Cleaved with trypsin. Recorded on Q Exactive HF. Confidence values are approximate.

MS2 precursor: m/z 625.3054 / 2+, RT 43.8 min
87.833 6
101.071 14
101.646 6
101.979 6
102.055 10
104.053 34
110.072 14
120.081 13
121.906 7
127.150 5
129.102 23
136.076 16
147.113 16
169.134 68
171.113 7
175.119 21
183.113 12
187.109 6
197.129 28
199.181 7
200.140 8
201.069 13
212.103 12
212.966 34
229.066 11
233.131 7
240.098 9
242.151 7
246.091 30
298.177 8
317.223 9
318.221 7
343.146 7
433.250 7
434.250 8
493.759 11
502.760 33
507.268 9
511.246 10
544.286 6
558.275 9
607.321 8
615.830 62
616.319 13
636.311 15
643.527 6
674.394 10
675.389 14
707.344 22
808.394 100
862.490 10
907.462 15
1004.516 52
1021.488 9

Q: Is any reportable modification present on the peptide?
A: No reportable modification.

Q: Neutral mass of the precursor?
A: By the relation M = (m/z − 1.00728) × 2, M is 1248.596 Da.

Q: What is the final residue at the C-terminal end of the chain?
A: Arginine [R].

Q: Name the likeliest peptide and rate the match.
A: MNPVTAENAFR
Est. probability: 99%

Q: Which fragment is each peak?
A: immonium E = 102.055; immonium M = 104.053; immonium F = 120.081; internal-PV-CO = 169.134; y1 = 175.119; internal-PV = 197.129; internal-NP = 212.103; b2-NH3 = 229.066; b2 = 246.091; internal-PVT = 298.177; b3 = 343.146; y9-H2O^2+ = 493.759; y9^2+ = 502.760; y4 = 507.268; y5 = 636.311; y6 = 707.344; y7 = 808.394; y8 = 907.462; y9 = 1004.516

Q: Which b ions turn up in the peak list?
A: b2 and b3.

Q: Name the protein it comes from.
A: Neurobeachin like 1 (NBEAL1, G3N3Y1), residues 1540 to 1550.

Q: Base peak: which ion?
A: That's y7 at m/z 808.394, in other words the last 7 residues (TAENAFR), charge 1+.